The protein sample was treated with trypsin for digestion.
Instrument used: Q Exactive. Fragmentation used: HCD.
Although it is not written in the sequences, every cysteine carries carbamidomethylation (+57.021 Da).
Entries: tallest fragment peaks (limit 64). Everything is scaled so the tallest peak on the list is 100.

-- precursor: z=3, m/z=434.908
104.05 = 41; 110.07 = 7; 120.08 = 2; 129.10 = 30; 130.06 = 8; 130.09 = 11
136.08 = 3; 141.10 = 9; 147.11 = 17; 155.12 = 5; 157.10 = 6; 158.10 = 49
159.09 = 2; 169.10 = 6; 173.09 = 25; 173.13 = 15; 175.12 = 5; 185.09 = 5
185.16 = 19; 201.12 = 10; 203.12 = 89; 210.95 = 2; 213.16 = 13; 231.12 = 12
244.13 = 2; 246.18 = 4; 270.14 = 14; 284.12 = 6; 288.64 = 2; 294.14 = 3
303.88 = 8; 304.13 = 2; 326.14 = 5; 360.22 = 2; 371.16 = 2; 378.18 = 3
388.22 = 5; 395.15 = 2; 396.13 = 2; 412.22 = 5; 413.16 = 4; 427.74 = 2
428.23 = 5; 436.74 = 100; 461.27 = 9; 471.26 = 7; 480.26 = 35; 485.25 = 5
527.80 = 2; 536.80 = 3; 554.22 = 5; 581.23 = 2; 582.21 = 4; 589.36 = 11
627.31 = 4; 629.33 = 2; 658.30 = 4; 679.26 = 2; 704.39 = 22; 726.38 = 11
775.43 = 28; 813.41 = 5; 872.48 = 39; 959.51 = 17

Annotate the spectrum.
y1+ = 147.11, y2+ = 246.18, y3+ = 360.22, y4+ = 461.27, y5+ = 589.36, y6+ = 704.39, y7+ = 775.43, y7++ = 388.22, y8+ = 872.48, y8++ = 436.74, y9+ = 959.51, y9++ = 480.26, y10++ = 536.80, b2+ = 231.12, y1-H2O+ = 129.10, y1-NH3+ = 130.09, y8-H2O++ = 427.74, y8-NH3++ = 428.23, y9-H2O++ = 471.26, y10-H2O++ = 527.80, a2+ = 203.12, int PA-CO = 141.10, int SP-CO = 157.10, int PA = 169.10, int LS-CO = 173.13, int SP = 185.09, int VL-CO = 185.16, int LS = 201.12, int VL = 213.16, int DK = 244.13, int PAD = 284.12, int SPAD = 371.16, int PADK = 412.22, int PADKTN = 627.31, imm. M = 104.05

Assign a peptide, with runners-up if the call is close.
MVLSPADKTNVK - 99%